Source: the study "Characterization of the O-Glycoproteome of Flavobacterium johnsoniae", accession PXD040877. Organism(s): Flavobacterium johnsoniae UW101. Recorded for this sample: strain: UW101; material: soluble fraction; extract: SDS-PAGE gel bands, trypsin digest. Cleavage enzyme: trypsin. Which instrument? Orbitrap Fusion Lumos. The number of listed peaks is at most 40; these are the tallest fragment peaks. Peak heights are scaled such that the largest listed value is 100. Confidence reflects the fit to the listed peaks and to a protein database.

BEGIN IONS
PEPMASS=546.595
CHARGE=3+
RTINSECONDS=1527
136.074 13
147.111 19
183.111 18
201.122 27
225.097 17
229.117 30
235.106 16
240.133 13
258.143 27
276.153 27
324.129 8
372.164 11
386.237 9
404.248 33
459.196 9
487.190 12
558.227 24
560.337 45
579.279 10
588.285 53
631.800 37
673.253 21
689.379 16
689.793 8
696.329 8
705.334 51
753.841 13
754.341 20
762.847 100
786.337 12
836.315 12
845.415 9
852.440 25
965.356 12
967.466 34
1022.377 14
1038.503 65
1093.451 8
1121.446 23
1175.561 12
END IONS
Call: IN[Deamidated]FSHADYEGVKEK - 0.99
Mods: deamidation on N2
Chemical formula: C73H108N18O25
Calculated monoisotopic mass: 1636.7733 Da
Cleavages seen: 12 of 13
Species: Flavobacterium johnsoniae
Measured neutral mass: 1636.763 Da
Residues the ladder does not order: G10-V11
Assignments: imm(Y) at 136.074, y1 at 147.111, a2 at 201.122, internal SH at 225.097, b2 at 229.117, internal FS at 235.106, y2-H2O at 258.143, y2 at 276.153, internal HAD at 324.129, internal FSH at 372.164, y3-H2O at 386.237, y3 at 404.248, internal N[Deamidated]FSH at 487.190, y5 at 560.337, y10-H2O(2+) at 579.279, y10(2+) at 588.285, y11(2+) at 631.800, y6 at 689.379, y12-H2O(2+) at 696.329, y12(2+) at 705.334, y13-H2O(2+) at 753.841, y13-H2O(2+) isotope at 754.341, y13(2+) at 762.847, b7 at 786.337, y7 at 852.440, y8 at 967.466, y9 at 1038.503, y10 at 1175.561